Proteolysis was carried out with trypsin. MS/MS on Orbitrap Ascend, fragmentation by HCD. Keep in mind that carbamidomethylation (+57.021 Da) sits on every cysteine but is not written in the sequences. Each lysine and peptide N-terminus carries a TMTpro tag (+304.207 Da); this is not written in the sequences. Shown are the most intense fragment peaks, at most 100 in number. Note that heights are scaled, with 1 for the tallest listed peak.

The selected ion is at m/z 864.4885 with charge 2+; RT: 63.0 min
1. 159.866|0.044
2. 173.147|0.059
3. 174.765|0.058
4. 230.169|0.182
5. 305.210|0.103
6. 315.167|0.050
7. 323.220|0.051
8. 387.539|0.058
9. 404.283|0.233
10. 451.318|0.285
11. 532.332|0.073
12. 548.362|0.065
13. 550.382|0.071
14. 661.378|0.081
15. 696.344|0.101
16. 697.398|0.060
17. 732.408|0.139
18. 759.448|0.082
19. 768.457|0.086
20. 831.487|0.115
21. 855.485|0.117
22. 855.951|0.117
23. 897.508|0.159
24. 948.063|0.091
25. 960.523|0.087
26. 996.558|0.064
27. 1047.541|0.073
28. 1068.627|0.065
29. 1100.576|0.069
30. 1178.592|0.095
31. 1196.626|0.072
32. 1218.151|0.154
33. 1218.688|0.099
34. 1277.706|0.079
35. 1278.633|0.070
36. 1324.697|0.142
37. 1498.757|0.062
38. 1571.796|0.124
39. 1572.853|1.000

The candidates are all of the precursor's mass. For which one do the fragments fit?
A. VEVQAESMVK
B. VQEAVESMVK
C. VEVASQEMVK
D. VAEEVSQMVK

B, sequence VQEAVESMVK. How many b and y ions does each candidate match? 9 for A, 13 for B, 5 for C and 5 for D.

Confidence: near certain
Assigned peaks: 451.318: y1 | 404.283: b1 | 897.508: y5 | 1324.697: y9 | 732.408: b4 | 855.485: parent-H2O^2 | 831.487: b5 | 305.210: cleaved tag | 1178.592: b8 | 960.523: b6 | 768.457: y4 | 661.378: b3 | 1047.541: b7 | 532.332: b2 | 1196.626: y8 | 550.382: y2 | 996.558: y6